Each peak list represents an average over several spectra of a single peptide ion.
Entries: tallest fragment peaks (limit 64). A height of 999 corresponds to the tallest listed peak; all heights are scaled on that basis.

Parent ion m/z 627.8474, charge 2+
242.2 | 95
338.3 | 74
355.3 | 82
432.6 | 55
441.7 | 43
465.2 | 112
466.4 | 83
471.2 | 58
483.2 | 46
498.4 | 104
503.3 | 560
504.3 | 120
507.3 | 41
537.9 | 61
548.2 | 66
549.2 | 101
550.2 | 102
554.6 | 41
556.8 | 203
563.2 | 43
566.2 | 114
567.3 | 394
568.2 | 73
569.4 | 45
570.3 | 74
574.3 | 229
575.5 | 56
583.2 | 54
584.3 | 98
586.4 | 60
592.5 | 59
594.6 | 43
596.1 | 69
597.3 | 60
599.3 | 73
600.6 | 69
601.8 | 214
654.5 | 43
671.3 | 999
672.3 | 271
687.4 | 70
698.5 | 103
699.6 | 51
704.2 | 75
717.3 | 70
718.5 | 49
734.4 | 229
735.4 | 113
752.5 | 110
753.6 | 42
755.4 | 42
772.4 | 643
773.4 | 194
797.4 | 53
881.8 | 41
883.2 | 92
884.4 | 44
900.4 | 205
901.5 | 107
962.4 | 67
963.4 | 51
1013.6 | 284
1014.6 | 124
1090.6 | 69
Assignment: QLLQTPAPMQK
Conf.: near certain, 99%
Alternative assignments: nothing close
PTMs: none
Calculated monoisotopic mass: 1253.6802 Da
Explained intensity: 68%
Bond coverage: 6 of 10
Source protein: DNA mismatch repair protein MutL (mutL, P23367)
Species: Escherichia coli
Residues whose order the peaks leave open: Q1-L2, P8-K11
What each peak is: 503.3 [y4]; 574.3 [y5 +A]; 671.3 [y6 +P]; 772.4 [y7 +T]; 900.4 [y8 +Q]; 1013.6 [y9 +L]; 507.3 [y9++]; 242.2 [b2 +QL]; 355.3 [b3 +L]; 483.2 [b4 +Q]; 584.3 [b5 +T]; 752.5 [b7 +PA]; 755.4 [y7-NH3]; 498.4 [y9-H2O++]; 338.3 [b3-NH3]; 465.2 [b4-H2O]; 566.2 [b5-H2O]; 567.3 [b5-NH3]; 734.4 [b7-H2O]; 962.4 [b9-H2O]; 1090.6 [b10-H2O]; 504.3 [y4 isotope]; 568.2 [b5-NH3 isotope]; 672.3 [y6 isotope]; 753.6 [b7 isotope]; 773.4 [y7 isotope]; 901.5 [y8 isotope]; 1014.6 [y9 isotope]

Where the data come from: Derived from Escherichia coli. The fragmentation method was CID. Fragments were measured at unit resolution, so match them within 0.5 m/z.